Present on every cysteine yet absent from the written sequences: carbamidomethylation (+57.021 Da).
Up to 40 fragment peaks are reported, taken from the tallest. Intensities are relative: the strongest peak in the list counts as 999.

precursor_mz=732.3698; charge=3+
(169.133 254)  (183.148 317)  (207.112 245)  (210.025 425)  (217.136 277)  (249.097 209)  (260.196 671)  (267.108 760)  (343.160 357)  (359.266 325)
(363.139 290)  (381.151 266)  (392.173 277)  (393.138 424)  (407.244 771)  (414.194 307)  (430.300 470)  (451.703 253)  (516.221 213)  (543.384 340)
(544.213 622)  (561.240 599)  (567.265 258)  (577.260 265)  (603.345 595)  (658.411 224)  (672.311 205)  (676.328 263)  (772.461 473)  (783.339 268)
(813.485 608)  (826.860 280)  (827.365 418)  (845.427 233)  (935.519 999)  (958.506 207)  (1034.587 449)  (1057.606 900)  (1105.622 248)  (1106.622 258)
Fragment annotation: y2 = 260.196 | y3 = 359.266 | y4 = 430.300 | y5 = 543.384 | y6 = 658.411 | y7 = 772.461 | y8 = 935.519 | y9 = 1034.587 | y10 = 1105.622 | b2 = 267.108 | b3 = 381.151 | b4 = 544.213 | b5 = 672.311 | b7²⁺ = 451.703 | b14²⁺ = 826.860 | b2-H2O = 249.097 | b3-H2O = 363.139 | b6-H2O = 783.339 | b6-H2O²⁺ = 392.173 | a4 = 516.221 | internal-NDI = 343.160 | internal-YND = 393.138 | internal-NDIA = 414.194 | b14²⁺ iso1 = 827.365 | y10 iso1 = 1106.622
First choice: HENYKETSTAVYNDIAVLK
Est. probability: 99%
Modified residues: none; Monoisotopic mass: 2194.0906 Da; Explained intensity: 61%; Backbone bonds with an ion: 14 of 18; Neutral mass: 2194.088 Da; Residues whose order the peaks leave open: H1-E2, E6-T7, S8-T9, L18-K19

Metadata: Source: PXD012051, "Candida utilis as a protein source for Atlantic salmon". Derived from Salmo salar. Recorded for this sample: material: blood plasma. Proteolysis: trypsin. Source instrument: Q Exactive.